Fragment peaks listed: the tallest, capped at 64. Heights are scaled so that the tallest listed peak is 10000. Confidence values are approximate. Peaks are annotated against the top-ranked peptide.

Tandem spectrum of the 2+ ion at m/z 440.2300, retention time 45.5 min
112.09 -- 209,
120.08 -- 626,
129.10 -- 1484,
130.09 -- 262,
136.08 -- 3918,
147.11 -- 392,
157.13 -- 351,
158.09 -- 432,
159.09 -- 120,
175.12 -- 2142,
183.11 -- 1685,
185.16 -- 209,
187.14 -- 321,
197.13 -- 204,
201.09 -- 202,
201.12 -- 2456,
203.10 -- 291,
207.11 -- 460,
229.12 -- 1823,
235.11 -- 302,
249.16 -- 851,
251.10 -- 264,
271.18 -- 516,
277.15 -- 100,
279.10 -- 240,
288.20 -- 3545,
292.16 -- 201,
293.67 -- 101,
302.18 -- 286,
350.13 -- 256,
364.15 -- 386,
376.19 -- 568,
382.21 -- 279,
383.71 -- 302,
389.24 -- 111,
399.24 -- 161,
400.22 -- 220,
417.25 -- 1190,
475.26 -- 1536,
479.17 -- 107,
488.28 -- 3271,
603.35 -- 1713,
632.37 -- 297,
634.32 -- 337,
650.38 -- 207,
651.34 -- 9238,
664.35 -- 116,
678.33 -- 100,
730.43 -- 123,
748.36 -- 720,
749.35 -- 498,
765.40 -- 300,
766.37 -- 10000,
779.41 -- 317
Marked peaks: 766.37 = y6, 651.34 = y5, 136.08 = immonium Y, 288.20 = y2, 488.28 = y4, 201.12 = a2, 175.12 = y1, 229.12 = b2, 417.25 = y3, 748.36 = y6-H2O, 271.18 = y2-NH3, 207.11 = YA-CO internal, 158.09 = y1-NH3, 364.15 = YAE internal, 634.32 = y5-NH3, 235.11 = YA internal, 251.10 = DY-CO internal, 350.13 = DYA internal, 279.10 = DY internal, 400.22 = y3-NH3, 112.09 = immonium R-NH3, 201.09 = AE internal, 399.24 = y3-H2O, 479.17 = DYAE internal
First choice: IDYAELR, probability 0.99
Modifications: none | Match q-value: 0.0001 | From protein: Adenosine deaminase (add, Q9KNI7) | Location: 92-98 | Organism: Vibrio cholerae | Observed mass: 878.445 Da | Order not fixed by the main ion series: none

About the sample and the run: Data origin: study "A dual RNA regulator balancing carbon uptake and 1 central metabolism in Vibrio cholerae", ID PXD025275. The analysed material came from Vibrio cholerae O1 biovar El Tor str. N16961. For digestion, trypsin was used. Recorded with HCD fragmentation (instrument: Q Exactive Plus).